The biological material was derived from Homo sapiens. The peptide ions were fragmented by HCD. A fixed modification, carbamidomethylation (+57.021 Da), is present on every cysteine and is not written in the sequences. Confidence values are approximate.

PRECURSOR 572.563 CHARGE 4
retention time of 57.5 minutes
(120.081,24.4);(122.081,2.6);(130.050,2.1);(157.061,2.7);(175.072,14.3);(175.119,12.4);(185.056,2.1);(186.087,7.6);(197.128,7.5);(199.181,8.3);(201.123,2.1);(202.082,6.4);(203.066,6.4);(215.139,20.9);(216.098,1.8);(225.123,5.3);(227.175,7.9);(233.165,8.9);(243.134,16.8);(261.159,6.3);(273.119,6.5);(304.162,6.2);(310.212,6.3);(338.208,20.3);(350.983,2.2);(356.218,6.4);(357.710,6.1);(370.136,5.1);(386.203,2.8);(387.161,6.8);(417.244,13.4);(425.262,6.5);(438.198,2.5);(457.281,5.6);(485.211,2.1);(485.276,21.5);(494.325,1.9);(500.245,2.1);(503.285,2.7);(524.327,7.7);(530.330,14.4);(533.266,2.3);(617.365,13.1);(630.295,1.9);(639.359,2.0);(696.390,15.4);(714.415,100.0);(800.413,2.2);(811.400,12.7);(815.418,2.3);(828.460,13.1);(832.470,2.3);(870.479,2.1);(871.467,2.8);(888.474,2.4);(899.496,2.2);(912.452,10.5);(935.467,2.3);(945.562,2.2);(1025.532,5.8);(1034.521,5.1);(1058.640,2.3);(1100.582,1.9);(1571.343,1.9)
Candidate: EEGKKELLFLSNANPSLLER
Estimated probability: 0.90
Not ruled out: none in contention
Modifications: none
Elemental formula: C101H167N27O33
Intensity explained: 48%
Backbone bonds with an ion: 8 of 19
Protein's organism: Homo sapiens
Residues whose order the peaks leave open: E1-N12
Labelled peaks: 120.081 -> immonium F, 175.119 -> y1, 273.119 -> int(SNA), 304.162 -> y2, 338.208 -> int(ELL-H2O), 356.218 -> int(ELL), 357.710 -> y6²⁺, 386.203 -> int(LSNA), 387.161 -> int(SNAN), 417.244 -> y3, 503.285 -> int(ELLF), 530.330 -> y4, 617.365 -> y5, 714.415 -> y6, 828.460 -> y7, 899.496 -> y8